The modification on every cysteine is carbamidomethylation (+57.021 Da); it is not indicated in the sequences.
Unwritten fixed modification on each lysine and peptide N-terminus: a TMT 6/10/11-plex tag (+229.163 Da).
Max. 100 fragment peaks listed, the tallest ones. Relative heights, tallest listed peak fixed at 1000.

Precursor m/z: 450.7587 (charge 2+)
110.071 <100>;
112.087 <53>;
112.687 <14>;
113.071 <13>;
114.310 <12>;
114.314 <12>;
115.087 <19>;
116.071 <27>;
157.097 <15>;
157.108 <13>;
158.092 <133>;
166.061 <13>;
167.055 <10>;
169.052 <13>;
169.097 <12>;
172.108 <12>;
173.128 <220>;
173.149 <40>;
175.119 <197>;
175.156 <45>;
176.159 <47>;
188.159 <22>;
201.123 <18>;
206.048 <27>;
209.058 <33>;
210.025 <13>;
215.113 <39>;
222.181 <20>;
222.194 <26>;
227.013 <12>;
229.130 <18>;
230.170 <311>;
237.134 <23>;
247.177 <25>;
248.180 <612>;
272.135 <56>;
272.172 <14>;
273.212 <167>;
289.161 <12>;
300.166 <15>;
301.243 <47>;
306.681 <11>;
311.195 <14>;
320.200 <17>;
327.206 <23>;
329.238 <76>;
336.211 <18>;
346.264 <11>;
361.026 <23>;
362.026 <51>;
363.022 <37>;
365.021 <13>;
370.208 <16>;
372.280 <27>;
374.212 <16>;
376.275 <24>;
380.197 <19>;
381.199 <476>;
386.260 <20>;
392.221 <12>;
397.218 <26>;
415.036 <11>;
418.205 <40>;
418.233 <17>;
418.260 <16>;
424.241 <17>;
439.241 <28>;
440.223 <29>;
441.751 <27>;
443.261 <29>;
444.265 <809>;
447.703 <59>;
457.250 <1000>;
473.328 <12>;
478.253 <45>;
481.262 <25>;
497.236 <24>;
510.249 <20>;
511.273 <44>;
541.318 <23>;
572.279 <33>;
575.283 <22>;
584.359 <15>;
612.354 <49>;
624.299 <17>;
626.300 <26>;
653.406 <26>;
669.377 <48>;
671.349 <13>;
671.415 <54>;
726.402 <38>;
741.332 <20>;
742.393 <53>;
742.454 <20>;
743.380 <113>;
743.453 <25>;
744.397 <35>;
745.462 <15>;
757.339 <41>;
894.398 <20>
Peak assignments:
y(1) +R: 175.12
y(3) +GG: 289.16
y(5) +PA: 457.25
y(5)²⁺: 229.13
y(6) +D: 572.28
b(1) +V: 329.24
b(2) +D: 444.27
b(3) +P: 541.32
b(4) +A: 612.35
b(5) +G: 669.38
b(6) +G: 726.40
y(1)-H2O: 157.11
y(1)-NH3: 158.09
y(2)-NH3: 215.11
y(3)-NH3: 272.14
y(5)-NH3: 440.22
a(1): 301.24
a(4): 584.36
p-H2O²⁺: 441.75
PA internal: 169.10
Imm-R-NH3: 112.09
tag ion: 230.17
Leading candidate: VDPAGGR [98%]
Calculated monoisotopic mass: 899.5028 Da | Error: +0.1 ppm | Cleavages seen: 6 of 6 | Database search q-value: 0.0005 | Order taken from the database: none

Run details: The sample is from Oceanidesulfovibrio marinus. Recorded for this sample: run type: fraction series; strain: CS1; material: cells. Digestion protease: trypsin. Instrument: Q Exactive Plus, HCD.